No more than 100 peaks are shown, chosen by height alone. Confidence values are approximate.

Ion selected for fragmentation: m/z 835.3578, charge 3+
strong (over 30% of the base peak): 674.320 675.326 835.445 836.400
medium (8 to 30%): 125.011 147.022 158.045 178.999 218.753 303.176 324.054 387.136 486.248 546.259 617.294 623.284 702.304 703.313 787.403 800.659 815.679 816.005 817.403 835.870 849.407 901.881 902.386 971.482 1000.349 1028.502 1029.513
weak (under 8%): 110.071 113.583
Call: ATSGEGAQPC(cm)QGTDDGPSLGAQDQR (confidence 0.90)
Molecular formula: C97H154N32O44S
Theoretical neutral mass: 2503.0517 Da
Explained intensity: 55%
From protein: Ciliary microtubule inner protein 4 (CIMIP4, O43247)
Protein positions: 107-131
Observed mass: 2503.052 Da
Fragment annotation: 303.18 = y2+ | 486.25 = y9++ | 546.26 = y4+ | 617.29 = y5+ | 674.32 = y6+ | 675.33 = y6+ isotope | 702.30 = b8+ | 703.31 = b8+ isotope | 787.40 = y7+ | 901.88 = y17++ | 902.39 = y17++ isotope | 971.48 = y9+ | 1028.50 = y10+ | 1029.51 = y10+ isotope

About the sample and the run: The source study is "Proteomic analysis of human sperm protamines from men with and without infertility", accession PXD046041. The sample derives from Homo sapiens. Sample conditions: material: sperm; extract: acid-extracted protamines, gel bands of protamine 1 and 2. Protease used: trypsin. Acquisition was done on Orbitrap Fusion Lumos.